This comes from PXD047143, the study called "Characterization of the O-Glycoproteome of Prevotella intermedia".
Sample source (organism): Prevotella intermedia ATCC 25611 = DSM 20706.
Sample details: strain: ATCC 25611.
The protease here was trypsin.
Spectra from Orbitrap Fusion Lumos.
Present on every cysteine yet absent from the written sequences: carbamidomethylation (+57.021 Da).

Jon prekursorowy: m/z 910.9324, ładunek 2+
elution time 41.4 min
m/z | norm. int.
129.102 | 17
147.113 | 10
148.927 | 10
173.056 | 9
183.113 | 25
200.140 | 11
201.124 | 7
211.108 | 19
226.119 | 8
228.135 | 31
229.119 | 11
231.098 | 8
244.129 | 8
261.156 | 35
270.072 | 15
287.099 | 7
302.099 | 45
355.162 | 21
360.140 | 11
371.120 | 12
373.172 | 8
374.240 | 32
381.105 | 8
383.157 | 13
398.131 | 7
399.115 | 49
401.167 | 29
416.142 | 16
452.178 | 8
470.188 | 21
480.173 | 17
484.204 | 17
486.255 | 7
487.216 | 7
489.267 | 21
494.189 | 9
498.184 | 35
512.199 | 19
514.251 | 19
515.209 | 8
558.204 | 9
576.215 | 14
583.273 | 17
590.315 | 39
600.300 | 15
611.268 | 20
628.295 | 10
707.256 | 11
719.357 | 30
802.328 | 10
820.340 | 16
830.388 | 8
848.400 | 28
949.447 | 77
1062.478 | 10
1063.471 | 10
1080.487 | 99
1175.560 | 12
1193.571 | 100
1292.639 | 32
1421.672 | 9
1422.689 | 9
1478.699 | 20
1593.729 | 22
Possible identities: {"INN[Deamidated]GEVLMTEETDLNK": "98%"}
PTMs: deamidation on N3; Chemical formula: C75H125N19O31S; Error: -0.4 ppm; Bonds covered: 14 of 15; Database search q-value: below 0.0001
What each peak is:
m/z 129.102: y1-18
m/z 147.113: y1
m/z 173.056: N[Deamidated]G internal
m/z 200.140: a2
m/z 201.124: EV-28 internal
m/z 211.108: b2-17
m/z 228.135: b2
m/z 229.119: EV internal
m/z 231.098: TE internal
m/z 244.129: y2-17
m/z 261.156: y2
m/z 287.099: NN[Deamidated]G internal
m/z 302.099: N[Deamidated]GE internal
m/z 360.140: TEE internal
m/z 374.240: y3
m/z 383.157: b4-17
m/z 401.167: N[Deamidated]GEV internal
m/z 416.142: NN[Deamidated]GE internal
m/z 489.267: y4
m/z 512.199: b5-17
m/z 590.315: y5
m/z 600.300: a6
m/z 611.268: b6-17
m/z 628.295: b6
m/z 719.357: y6
m/z 830.388: y7-18
m/z 848.400: y7
m/z 949.447: y8
m/z 1062.478: y9-18
m/z 1063.471: y9-17
m/z 1080.487: y9
m/z 1175.560: y10-18
m/z 1193.571: y10
m/z 1292.639: y11
m/z 1421.672: y12
m/z 1478.699: y13
m/z 1593.729: y14